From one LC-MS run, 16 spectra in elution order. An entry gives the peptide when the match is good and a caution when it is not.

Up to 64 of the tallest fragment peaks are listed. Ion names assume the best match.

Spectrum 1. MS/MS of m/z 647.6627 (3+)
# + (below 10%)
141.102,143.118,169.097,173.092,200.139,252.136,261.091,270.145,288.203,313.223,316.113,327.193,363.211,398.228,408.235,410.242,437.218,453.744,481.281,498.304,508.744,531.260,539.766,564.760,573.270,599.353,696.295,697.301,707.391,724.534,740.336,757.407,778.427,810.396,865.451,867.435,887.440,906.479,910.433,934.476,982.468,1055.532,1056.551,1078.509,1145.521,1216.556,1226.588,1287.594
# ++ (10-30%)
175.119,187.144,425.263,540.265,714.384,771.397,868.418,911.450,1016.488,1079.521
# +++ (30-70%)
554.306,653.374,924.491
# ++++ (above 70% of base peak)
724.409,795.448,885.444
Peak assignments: {"y_1 +R": 175.119, "y_2 +L": 288.203, "y_3 +H": 425.263, "y_4 +E": 554.306, "y_5 +V": 653.374, "y_5^2": 327.193, "y_6 +A": 724.409, "y_7 +A": 795.448, "y_7^2": 398.228, "y_8 +E": 924.491, "y_9 +M": 1055.532, "y_11 +GN": 1226.588, "b_2 +KA": 200.139, "b_3 +L": 313.223, "b_5 +NA": 498.304, "b_6 +T": 599.353, "b_7 +D": 714.384, "b_8 +G": 771.397, "b_9 +N": 885.444, "b_10 +M": 1016.488, "b_10^2": 508.744, "b_11 +E": 1145.521, "b_11^2": 573.270, "b_12 +A": 1216.556, "b_13 +A": 1287.594, "y_3-17": 408.235, "y_6-17": 707.391, "y_7-17": 778.427, "y_8-18": 906.479, "y_8-18^2": 453.744, "b_4-17": 410.242, "b_5-17": 481.281, "b_9-18": 867.435, "b_9-17": 868.418, "b_11-17^2": 564.760, "AT internal": 173.092, "ME internal": 261.091, "AVEH internal": 437.218}
Rank 1: KALNATDGNMEAAVEHLR with an M+1 precursor
Confidence in the match: confident, 99%
Share of listed intensity explained: 79%
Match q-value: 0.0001
Protein's organism: Anaerostipes caccae
Stretches of unproven order: K1-A2, N4-A5

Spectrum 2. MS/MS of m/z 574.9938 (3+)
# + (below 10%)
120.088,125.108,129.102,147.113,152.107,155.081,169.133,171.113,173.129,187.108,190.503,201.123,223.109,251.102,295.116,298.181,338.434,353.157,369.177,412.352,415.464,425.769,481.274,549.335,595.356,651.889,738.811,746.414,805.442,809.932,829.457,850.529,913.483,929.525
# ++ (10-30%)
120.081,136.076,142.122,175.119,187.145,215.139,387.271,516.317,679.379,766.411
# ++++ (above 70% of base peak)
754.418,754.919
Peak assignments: {"y_1 +R": 175.119, "y_3 +VI": 387.271, "y_4 +E": 516.317, "y_5 +Y": 679.379, "y_6 +S": 766.411, "y_7 +F": 913.483, "y_12^2": 754.418, "b_2 +LT": 215.139, "a_2": 187.145, "SY-28 internal": 223.109, "SY internal": 251.102, "PVRLE internal": 595.356, "immonium F": 120.081, "immonium Y": 136.076, "y_12^2 iso1": 754.919}
Rank 1: LTPVRLEFSYEVIR with an M+1 precursor
Confidence in the match: confident, 99%
Share of listed intensity explained: 68%
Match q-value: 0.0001
Protein's organism: Anaerostipes caccae
Stretches of unproven order: L1-T2, P3-E7, V12-I13

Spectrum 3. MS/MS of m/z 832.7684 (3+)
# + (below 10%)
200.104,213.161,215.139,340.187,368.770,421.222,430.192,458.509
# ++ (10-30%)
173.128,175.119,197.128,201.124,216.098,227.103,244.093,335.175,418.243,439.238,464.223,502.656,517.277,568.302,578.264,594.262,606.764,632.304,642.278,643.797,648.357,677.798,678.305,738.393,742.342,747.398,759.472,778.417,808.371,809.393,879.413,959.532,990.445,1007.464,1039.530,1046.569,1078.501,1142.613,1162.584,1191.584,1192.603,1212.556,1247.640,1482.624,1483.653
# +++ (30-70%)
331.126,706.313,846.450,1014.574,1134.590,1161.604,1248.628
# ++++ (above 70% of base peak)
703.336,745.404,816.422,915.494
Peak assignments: {"y_1 +R": 175.119, "y_4 +ATA": 418.243, "y_6 +MV": 648.357, "y_7 +P": 745.404, "y_8 +T": 846.450, "y_9 +L": 959.532, "y_10 +S": 1046.569, "y_11 +N[+0.9840]": 1161.604, "y_12 +S": 1248.628, "b_3 +KYF": 439.238, "b_6 +PEL": 778.417, "b_9 +IDQ": 1134.590, "b_18^2": 1039.530, "b_3-18": 421.222, "b_14-18^2": 816.422, "PEL internal": 340.187, "PELID internal": 568.302}
Rank 1: KYFPELIDQISN[+0.9840]SLTPMVATAR with an M+1 precursor
Confidence in the match: probable, 90%
Share of listed intensity explained: 35%
Protein's organism: Anaerostipes caccae
Stretches of unproven order: K1-F3, P4-L6, I7-Q9, M17-V18, A19-A21

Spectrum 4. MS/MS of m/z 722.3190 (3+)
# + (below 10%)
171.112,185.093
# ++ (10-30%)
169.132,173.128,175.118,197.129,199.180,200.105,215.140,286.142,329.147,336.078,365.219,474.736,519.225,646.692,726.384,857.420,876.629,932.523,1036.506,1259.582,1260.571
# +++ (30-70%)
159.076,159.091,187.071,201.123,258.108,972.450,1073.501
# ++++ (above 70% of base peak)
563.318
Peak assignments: {"y_3 +FAK": 365.219, "y_5 +PT": 563.318, "y_6 +Y": 726.384, "y_7 +M": 857.420, "y_8 +D": 972.450, "y_9 +T": 1073.501, "y_10 +W": 1259.582, "b_2 +DA": 187.071, "b_3 +A": 258.108, "b_4 +A": 329.147, "y_2-17": 201.123, "a_2": 159.076, "AAG internal": 200.105, "immonium W": 159.091}
Rank 1: DAAAGENFEWTDMYPTFAK with an M+1 precursor
Confidence in the match: confident, 98%
Share of listed intensity explained: 70%
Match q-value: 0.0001
Protein's organism: Anaerostipes caccae
Stretches of unproven order: D1-A2, G5-E9, P15-T16, F17-K19

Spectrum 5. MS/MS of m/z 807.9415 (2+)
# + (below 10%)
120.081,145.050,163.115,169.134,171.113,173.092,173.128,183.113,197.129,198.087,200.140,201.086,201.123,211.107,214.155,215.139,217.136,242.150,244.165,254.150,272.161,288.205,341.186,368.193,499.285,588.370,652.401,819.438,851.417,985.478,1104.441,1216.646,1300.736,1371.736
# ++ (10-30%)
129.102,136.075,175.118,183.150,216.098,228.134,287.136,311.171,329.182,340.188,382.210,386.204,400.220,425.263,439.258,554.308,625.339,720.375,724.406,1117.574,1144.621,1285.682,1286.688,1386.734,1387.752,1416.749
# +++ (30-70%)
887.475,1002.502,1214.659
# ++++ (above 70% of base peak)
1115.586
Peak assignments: {"y_1 +R": 175.118, "y_2 +I": 288.205, "y_3 +H": 425.263, "y_4 +E": 554.308, "y_5 +A": 625.339, "y_6 +V": 724.406, "y_7 +Y": 887.475, "y_8 +D": 1002.502, "y_9 +L": 1115.586, "y_10 +V": 1214.659, "y_11 +A": 1285.682, "y_12 +T": 1386.734, "b_2 +IN": 228.134, "b_3 +T": 329.182, "b_4 +A": 400.220, "b_5 +V": 499.285, "b_13^2": 720.375, "y_8-17": 985.478, "b_2-17": 211.107, "b_3-18": 311.171, "b_4-18": 382.210, "a_2": 200.140, "AV internal": 171.113, "TA internal": 173.092, "NT-18 internal": 198.087, "AE internal": 201.086, "NT internal": 216.098, "TAV-18 internal": 254.150, "TAV internal": 272.161, "NTA internal": 287.136, "NTAV internal": 386.204, "immonium Y": 136.075, "y_11 iso1": 1286.688}
Rank 1: INTAVLDYVAEHIR with an M+1 precursor
Confidence in the match: confident, 99%
Share of listed intensity explained: 71%
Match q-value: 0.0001
Protein's organism: Anaerostipes caccae
Stretches of unproven order: I1-N2

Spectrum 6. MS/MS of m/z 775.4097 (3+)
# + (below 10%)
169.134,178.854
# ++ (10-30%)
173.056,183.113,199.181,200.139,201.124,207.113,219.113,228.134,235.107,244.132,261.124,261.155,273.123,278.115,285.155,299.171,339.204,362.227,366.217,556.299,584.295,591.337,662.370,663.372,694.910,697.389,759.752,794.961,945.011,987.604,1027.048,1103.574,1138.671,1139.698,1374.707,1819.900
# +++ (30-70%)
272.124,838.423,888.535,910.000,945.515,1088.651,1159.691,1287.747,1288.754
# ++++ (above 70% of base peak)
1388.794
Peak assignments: {"y_7": 662.370, "y_9 +IL": 888.535, "y_10 +V": 987.604, "y_11 +T": 1088.651, "y_12 +A": 1159.691, "y_14 +GA": 1287.747, "y_15 +T": 1388.794, "y_17^2 +TV": 794.961, "y_21^2": 945.011, "b_2 +DG": 173.056, "b_3 +V": 272.124, "a_3": 244.132, "TV-18 internal": 183.113, "TV internal": 201.124, "YA-28 internal": 207.113, "YA internal": 235.107, "y_7 iso1": 663.372, "y_21^2 iso1": 945.515, "y_14 iso1": 1288.754}
Rank 1: DGVYAGGDTVTGAATVILAMGAGKK with an M+1 precursor
Confidence in the match: confident, 99%
Share of listed intensity explained: 56%
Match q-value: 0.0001
Protein's organism: Anaerostipes caccae
Stretches of unproven order: D1-G2, A5-D8, T9-V10, G12-A13, A19-K25

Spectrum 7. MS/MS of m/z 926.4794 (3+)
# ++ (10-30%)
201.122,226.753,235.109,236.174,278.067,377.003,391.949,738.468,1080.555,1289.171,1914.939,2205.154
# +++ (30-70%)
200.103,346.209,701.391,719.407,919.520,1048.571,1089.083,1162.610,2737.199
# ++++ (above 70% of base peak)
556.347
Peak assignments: {"y_3 +AQK": 346.209, "y_5 +PI": 556.347, "y_6 +Y": 719.407, "y_8 +SL": 919.520, "y_9 +E": 1048.571, "y_10 +N": 1162.610, "b_2 +AQ": 200.103, "SL internal": 201.122}
Rank 1: AQGDDLEAIKTATDALNESLYPIAQK with an M+2 precursor
Confidence in the match: probable, 90%
Share of listed intensity explained: 53%
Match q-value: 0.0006
Protein's organism: Pseudoramibacter alactolyticus
Stretches of unproven order: A1-Q2, G3-L16, S19-L20, P22-I23, A24-K26

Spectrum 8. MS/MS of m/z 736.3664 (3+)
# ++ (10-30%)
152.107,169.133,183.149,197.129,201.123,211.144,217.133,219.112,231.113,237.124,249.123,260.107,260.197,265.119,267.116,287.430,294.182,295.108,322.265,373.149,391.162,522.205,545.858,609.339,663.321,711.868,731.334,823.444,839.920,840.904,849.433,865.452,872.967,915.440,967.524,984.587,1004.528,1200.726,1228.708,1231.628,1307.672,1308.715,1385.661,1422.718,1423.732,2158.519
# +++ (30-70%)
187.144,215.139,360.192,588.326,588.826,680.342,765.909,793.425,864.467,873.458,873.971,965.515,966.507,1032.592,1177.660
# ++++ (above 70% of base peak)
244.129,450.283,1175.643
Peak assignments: {"y_3 +FRK": 450.283, "y_5 +DD": 680.342, "y_6 +I": 793.425, "y_7 +A": 864.467, "y_8 +T": 965.515, "y_10 +PL": 1175.643, "y_10^2": 588.326, "b_2 +LT": 215.139, "y_3-17^2": 217.133, "y_5-17": 663.321, "y_14-18^2": 839.920, "b_2-18": 197.129, "b_3-18": 360.192, "a_2": 187.144, "QFD internal": 391.162, "MQFD internal": 522.205, "y_10^2 iso1": 588.826}
Rank 1: LTYMQFDMPLTAIDDFRK with an M+2 precursor
Confidence in the match: probable, 90%
Share of listed intensity explained: 36%
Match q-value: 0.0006
Protein's organism: Anaerostipes caccae
Stretches of unproven order: L1-T2, Y3-M8, P9-L10, F16-K18

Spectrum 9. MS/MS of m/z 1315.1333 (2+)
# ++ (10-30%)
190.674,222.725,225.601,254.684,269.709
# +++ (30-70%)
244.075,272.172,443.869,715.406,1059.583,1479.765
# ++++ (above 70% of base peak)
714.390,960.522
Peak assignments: {"y_2 +PR": 272.172, "y_8": 714.390, "y_10 +FV": 960.522, "y_11 +V": 1059.583, "y_15": 1479.765}
Rank 1: SVTIDELM[+15.9949]EDGYEAVFVGSGAGLPR with an M+1 precursor
Confidence in the match: possible, 60%

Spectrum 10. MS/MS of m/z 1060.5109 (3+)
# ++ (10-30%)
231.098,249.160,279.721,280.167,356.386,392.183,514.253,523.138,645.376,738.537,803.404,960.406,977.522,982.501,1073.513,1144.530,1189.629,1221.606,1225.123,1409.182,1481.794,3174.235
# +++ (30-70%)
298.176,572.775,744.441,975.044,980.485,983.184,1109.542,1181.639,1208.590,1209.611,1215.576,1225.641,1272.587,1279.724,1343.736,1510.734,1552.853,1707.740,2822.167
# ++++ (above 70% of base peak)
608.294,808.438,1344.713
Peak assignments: {"y_7": 808.438, "y_9 +GD": 980.485, "y_10 +E": 1109.542, "y_11 +Y": 1272.587, "b_3 +TPV": 298.176, "b_5 +SE": 514.253, "b_9": 960.406, "b_10 +I": 1073.513, "b_11 +A": 1144.530, "b_12 +A": 1215.576, "y_7-64": 744.441, "y_11-64": 1208.590, "b_3-18": 280.167, "YLD internal": 392.183}
Rank 1: TPVSETDTEIAALYLDSVYEGDPFAAM[+15.9949]KK with an M+2 precursor
Confidence in the match: likely, 80%

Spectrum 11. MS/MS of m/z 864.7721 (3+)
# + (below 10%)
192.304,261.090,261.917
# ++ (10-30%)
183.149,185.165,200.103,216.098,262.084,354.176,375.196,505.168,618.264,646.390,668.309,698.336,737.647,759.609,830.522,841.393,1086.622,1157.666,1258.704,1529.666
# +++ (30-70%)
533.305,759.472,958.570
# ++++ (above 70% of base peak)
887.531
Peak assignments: {"y_5": 533.305, "y_6 +L": 646.390, "y_7 +L": 759.472, "y_8 +A": 830.522, "y_9 +G": 887.531, "y_10 +A": 958.570, "y_11 +Q": 1086.622, "y_12 +A": 1157.666, "y_13 +T": 1258.704, "b_2 +NM[+15.9949]": 262.084, "b_4 +NE": 505.168, "b_5 +I": 618.264, "AQ internal": 200.103}
Rank 1: NM[+15.9949]NEITVN[+0.9840]GTEITAQAGALLSSIAR with an M+1 precursor
Confidence in the match: probable, 90%
Share of listed intensity explained: 67%
Protein's organism: Anaerostipes caccae
Stretches of unproven order: N1-M2, N3-E4, T6-I12, S21-R25

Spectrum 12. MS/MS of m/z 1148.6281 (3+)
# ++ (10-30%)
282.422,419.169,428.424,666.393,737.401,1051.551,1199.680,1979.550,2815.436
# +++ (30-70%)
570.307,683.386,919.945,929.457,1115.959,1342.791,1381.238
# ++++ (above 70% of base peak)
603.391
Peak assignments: {"y_5": 603.391, "y_13": 1342.791, "b_5": 570.307, "b_6 +L": 683.386}
Rank 1: FALHTLPSGVFYDHTTSIIGN[+0.9840]GVALNIPVLFK with an M+1 precursor
Confidence in the match: possible, 45%
Also possible: FALHTLPSGVFYDHTTSIIGNGVALN[+0.9840]IPVLFK with an M+1 precursor [unlikely, 10%]; FALHTLPSGVFYDHTTSIIGNGVALNIPVLFK with an M+2 precursor [unlikely, 5%]
Either deamidation, or the instrument picked a heavier isotope.

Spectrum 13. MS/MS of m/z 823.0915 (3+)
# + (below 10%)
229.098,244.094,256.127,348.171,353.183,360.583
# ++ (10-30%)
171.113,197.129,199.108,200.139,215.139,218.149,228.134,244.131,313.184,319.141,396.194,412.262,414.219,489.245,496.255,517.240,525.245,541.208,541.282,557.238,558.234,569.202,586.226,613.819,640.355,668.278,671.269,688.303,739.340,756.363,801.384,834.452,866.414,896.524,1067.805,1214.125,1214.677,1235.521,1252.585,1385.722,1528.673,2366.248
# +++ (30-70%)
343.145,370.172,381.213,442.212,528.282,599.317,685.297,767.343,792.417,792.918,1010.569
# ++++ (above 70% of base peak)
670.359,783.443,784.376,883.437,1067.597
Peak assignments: {"y_2 +AK": 218.149, "y_3 +Y": 381.213, "y_4 +F": 528.282, "y_5 +A": 599.317, "y_6 +A": 670.359, "y_7 +L": 783.443, "y_8 +I": 896.524, "y_9 +N": 1010.569, "y_10 +G": 1067.597, "y_11 +F": 1214.677, "y_13 +GN": 1385.722, "y_15^2 +PT": 792.417, "b_3 +AGD": 244.094, "b_6 +PMN": 586.226, "b_7 +V": 685.297, "b_8 +V": 784.376, "b_9 +V": 883.437, "b_13": 1252.585, "y_2-18": 200.139, "y_4-17^2": 256.127, "b_6-17": 569.202, "b_7-17": 668.278, "b_8-17": 767.343, "b_9-17": 866.414, "a_6": 558.234, "PT-28 internal": 171.113, "VP internal": 197.129, "PT internal": 199.108, "NI internal": 228.134, "GNF internal": 319.141, "PMN internal": 343.145, "PTGN internal": 370.172, "PMNV internal": 442.212, "PTGNF internal": 517.240, "PMNVV internal": 541.282, "y_15^2 iso1": 792.918}
Rank 1: AGDPMNVVVPTGNFGNILAAFYAK with an M+1 precursor
Confidence in the match: confident, 99%
Share of listed intensity explained: 76%
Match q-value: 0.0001
Protein's organism: Anaerostipes caccae
Stretches of unproven order: A1-D3, P4-N6, P10-T11, G12-N13, A23-K24

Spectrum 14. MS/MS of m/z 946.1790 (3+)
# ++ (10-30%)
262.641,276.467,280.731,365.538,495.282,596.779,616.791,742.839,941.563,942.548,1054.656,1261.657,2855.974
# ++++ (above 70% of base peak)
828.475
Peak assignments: {"y_8": 828.475, "y_9 +I": 941.563, "y_10 +L": 1054.656, "b_15^2": 742.839}
Rank 1: HSGFVINADNATAADILALIGQVQAAVR with an M+1 precursor
Confidence in the match: possible, 60%

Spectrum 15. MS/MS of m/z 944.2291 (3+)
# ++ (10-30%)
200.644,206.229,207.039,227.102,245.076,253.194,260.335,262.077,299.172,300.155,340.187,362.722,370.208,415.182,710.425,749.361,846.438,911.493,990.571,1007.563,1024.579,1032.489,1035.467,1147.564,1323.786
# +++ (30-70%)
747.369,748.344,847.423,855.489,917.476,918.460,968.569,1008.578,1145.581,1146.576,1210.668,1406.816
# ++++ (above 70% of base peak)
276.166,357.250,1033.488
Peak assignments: {"y_3 +PLK": 357.250, "y_8": 855.489, "y_9 +L": 968.569, "y_13": 1406.816}
Rank 1: LAIPSLLLGEITTTPELVLGNEVVPLK with an M+1 precursor
Confidence in the match: possible, 60%

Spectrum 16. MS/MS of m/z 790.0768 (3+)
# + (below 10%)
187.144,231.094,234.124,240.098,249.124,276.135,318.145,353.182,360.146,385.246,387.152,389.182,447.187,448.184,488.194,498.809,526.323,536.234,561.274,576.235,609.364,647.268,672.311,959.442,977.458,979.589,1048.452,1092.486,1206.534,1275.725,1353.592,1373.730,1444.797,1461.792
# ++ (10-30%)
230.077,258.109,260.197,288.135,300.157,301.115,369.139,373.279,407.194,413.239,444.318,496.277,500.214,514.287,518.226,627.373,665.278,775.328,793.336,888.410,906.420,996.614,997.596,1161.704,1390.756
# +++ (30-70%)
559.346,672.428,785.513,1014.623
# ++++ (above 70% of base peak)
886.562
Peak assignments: {"y_2 +IK": 260.197, "y_3 +I": 373.279, "y_3^2": 187.144, "y_4 +A": 444.318, "y_5 +D": 559.346, "y_6 +I": 672.428, "y_7 +L": 785.513, "y_8 +T": 886.562, "y_9 +Q": 1014.623, "y_11 +NF": 1275.725, "y_12 +D": 1390.756, "y_13 +A": 1461.792, "b_4": 407.194, "b_5 +E": 536.234, "b_6 +E": 665.278, "b_7 +Q": 793.336, "b_8 +L": 906.420, "b_9 +A": 977.458, "b_10 +D": 1092.486, "b_11 +N": 1206.534, "b_12 +F": 1353.592, "y_9-18": 996.614, "y_9-17": 997.596, "y_9-18^2": 498.809, "y_12-17": 1373.730, "b_3-18": 288.135, "b_4-18": 389.182, "b_5-18": 518.226, "b_6-18": 647.268, "b_7-18": 775.328, "b_8-18": 888.410, "b_9-18": 959.442, "DN internal": 230.077, "EQ-18 internal": 240.098, "FT internal": 249.124, "EQ internal": 258.109, "FQ internal": 276.135, "LAD internal": 300.157, "ADN internal": 301.115, "EEQ-18 internal": 369.139, "EEQ internal": 387.152, "LIDA internal": 413.239, "ADNF internal": 448.184}
Rank 1: ASFTEEQLADNFQTLIDAIIK with an M+1 precursor
Confidence in the match: confident, 99%
Share of listed intensity explained: 81%
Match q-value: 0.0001
Protein's organism: Anaerostipes caccae
Stretches of unproven order: A1-T4, I20-K21

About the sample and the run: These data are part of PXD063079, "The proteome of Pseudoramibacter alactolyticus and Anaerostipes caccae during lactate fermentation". Organisms in this study: Anaerostipes caccae and Pseudoramibacter alactolyticus. Mid-exponential cell pellets lysed by bead beating in deoxycholate/B-PER, TCA precipitation, reduction/alkylation, trypsin digestion, C18 tip cleanup; label-free nanoLC-MS/MS on Q Exactive, C18, positive mode, Top10 DDA. Recorded for this sample: material: cells; time: mid-exponential phase. The enzyme used for digestion was trypsin. Mass spectrometer Q Exactive, fragmentation HCD.